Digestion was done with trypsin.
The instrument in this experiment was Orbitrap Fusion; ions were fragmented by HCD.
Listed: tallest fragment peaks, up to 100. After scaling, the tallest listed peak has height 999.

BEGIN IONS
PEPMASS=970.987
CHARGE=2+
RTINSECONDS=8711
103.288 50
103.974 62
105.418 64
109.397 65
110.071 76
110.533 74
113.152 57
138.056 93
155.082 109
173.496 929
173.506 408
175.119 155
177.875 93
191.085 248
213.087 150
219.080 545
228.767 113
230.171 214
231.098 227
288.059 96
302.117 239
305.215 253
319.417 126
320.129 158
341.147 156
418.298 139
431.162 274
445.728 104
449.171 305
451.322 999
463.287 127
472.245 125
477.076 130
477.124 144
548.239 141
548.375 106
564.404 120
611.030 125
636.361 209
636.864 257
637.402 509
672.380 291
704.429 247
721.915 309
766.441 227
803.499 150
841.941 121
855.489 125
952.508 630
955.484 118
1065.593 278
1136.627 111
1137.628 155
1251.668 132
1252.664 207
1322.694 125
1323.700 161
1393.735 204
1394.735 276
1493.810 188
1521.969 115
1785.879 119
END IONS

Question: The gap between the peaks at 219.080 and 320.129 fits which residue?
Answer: A residue mass of 101.048, that of threonine (T), matches the observed gap of 101.049.

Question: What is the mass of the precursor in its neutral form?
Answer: Using (m/z − 1.00728) × 2, the mass is 1939.959 Da.

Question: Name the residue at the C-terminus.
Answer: Lysine (K).

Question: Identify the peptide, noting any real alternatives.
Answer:
  M(ox)ATEVAADALGEEWK(tmtpro)	99%

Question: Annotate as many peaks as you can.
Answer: [(155.082, "b2-CH4SO"), (191.085, "a2"), (219.080, "b2"), (302.117, "b3-H2O"), (305.215, "tag ion"), (320.129, "b3"), (431.162, "b4-H2O"), (449.171, "b4"), (451.322, "y1"), (548.239, "b5"), (637.402, "y2"), (766.441, "y3"), (952.508, "y5"), (1065.593, "y6"), (1136.627, "y7"), (1137.628, "y7+i"), (1251.668, "y8"), (1322.694, "y9"), (1323.700, "y9+i"), (1393.735, "y10"), (1394.735, "y10+i")]

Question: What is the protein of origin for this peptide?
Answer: Small ribosomal subunit protein eS6 (Rps6, P62754), residues 32 to 46.

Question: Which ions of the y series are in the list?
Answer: y1, y2, y3, y5, y6, y7, y8, y9 and y10.

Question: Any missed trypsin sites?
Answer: Count: 0.